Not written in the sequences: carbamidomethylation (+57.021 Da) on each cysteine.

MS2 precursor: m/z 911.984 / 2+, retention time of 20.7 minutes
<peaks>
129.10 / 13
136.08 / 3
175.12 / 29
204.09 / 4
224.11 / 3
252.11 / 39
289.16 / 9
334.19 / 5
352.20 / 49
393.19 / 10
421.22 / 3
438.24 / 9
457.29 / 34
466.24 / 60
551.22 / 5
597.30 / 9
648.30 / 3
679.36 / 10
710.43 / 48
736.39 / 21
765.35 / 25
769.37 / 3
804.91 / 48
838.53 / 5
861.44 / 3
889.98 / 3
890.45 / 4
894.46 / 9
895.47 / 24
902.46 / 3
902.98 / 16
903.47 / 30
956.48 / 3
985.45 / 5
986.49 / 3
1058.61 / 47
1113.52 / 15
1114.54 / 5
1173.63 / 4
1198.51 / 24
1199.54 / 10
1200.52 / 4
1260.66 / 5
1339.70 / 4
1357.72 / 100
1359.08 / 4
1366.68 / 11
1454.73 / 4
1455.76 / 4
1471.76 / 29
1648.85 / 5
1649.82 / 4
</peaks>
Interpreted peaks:
y1: 175.12
y4: 457.29
y7: 710.43
y8: 838.53
y10: 1058.61
y11: 1173.63
y12: 1260.66
y13: 1357.72
y13++: 679.36
y14: 1471.76
y14++: 736.39
y15++: 804.91
b3: 352.20
b4: 466.24
b7: 765.35
b9: 985.45
b10: 1113.52
b13: 1366.68
b16: 1648.85
y13-H2O: 1339.70
y14-NH3: 1454.73
b3-H2O: 334.19
a4: 438.24
p-H2O++: 902.98
p-NH3++: 903.47
internal HN-CO: 224.11
internal HN: 252.11
internal PSDGYK: 648.30
imm. Y: 136.08
Shortlist:
#1 TLHNPSDGYKPGVPGKR | 99%
Formula: C80H127N25O24
Matched intensity: 80%
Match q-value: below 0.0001
Measured neutral mass: 1821.953 Da
Residues the ladder does not order: T1-L2, G8-Y9, P11-V13, P14-K16

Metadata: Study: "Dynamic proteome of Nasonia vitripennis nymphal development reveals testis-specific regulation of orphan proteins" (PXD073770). This one is from Nasonia vitripennis. Protease for the digest: trypsin. The instrument in this experiment was Q Exactive HF.